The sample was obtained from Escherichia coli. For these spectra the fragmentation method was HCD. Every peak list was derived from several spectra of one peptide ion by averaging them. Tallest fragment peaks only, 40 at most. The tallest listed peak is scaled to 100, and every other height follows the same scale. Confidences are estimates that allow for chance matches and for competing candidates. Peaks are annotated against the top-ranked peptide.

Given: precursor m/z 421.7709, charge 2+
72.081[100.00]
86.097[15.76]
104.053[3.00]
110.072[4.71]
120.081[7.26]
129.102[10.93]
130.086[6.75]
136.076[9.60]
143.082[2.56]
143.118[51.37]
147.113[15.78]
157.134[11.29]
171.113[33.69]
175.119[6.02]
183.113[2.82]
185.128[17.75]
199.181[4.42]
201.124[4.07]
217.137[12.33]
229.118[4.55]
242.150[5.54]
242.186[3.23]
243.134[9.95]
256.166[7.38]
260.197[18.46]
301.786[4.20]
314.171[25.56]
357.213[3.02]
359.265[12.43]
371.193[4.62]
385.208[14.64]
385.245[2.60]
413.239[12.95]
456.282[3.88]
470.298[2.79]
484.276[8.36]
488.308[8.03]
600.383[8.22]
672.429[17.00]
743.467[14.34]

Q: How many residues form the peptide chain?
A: Residues: 8.

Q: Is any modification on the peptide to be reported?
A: No modifications to list.

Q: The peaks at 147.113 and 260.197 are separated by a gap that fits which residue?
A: The gap comes to 113.084. The residue that fits is leucine or isoleucine (L/I), residue mass 113.084.

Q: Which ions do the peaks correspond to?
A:
- imm V, 72.081
- a2, 143.118
- b2, 171.113
- internal ALE, 314.171
- y2, 260.197
- internal AL, 185.128
- y6, 672.429
- y1, 147.113
- imm L/I, 86.097
- internal AALE, 385.208
- y7, 743.467
- internal ALEV, 413.239
- y3, 359.265
- internal AL-28, 157.134
- y1-18, 129.102
- internal LE, 243.134
- b5, 484.276
- y4, 488.308
- internal AAL, 256.166
- y1-17, 130.086
- b3, 242.150
- internal EV, 229.118
- internal EV-28, 201.124
- a5, 456.282
- y2-18, 242.186
- y4-18, 470.298
- internal AA, 143.082

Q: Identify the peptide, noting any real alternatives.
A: VAALEVLK
Probability correct: 99%

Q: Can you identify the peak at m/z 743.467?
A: mz=743.467; ion=y7; description=the last 7 residues (AALEVLK), charge 1+

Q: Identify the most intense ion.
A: The identity of the m/z 72.081 peak is imm V: the immonium ion of valine.